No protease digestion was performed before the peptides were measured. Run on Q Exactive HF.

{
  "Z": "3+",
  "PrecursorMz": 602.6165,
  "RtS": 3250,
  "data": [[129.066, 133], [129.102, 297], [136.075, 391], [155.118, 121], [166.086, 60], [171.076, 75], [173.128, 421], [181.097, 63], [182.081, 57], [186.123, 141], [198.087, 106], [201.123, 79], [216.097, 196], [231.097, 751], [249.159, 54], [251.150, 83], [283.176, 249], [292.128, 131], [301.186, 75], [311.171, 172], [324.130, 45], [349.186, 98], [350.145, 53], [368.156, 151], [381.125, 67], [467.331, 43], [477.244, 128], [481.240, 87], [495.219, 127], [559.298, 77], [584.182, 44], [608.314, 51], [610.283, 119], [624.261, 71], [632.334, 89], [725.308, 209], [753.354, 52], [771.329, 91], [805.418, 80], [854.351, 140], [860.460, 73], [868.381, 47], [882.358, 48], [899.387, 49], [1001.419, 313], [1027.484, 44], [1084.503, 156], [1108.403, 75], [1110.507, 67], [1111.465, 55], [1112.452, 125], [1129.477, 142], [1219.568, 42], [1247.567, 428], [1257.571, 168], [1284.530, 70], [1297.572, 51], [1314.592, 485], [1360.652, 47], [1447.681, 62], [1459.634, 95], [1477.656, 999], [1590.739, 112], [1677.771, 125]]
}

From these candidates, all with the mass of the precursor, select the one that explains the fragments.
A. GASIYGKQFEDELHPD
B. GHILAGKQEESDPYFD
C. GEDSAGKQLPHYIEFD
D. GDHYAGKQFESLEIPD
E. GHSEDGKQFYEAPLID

Choose A, GASIYGKQFEDELHPD. b and y ion matches: 16 for A, 0 for B, 0 for C, 1 for D and 0 for E.

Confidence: 0.99
Fragment assignments: [(129.07, "b2"), (136.08, "imm. Y"), (173.13, "int. SI-CO"), (186.12, "int. GK"), (198.09, "b3-H2O"), (201.12, "int. SI"), (216.10, "b3"), (231.10, "y2"), (251.15, "int. LH"), (311.17, "b4-H2O"), (349.19, "int. YGK"), (350.15, "y3-H2O"), (368.16, "y3"), (477.24, "int. YGKQ"), (481.24, "y4"), (495.22, "int. DELH"), (610.28, "y5"), (725.31, "y6"), (805.42, "b8"), (854.35, "y7"), (1001.42, "y8"), (1111.47, "y9-H2O"), (1112.45, "y9-NH3"), (1129.48, "y9"), (1257.57, "y10"), (1297.57, "y11-NH3"), (1314.59, "y11"), (1459.63, "y12-H2O"), (1477.66, "y12"), (1590.74, "y13"), (1677.77, "y14")]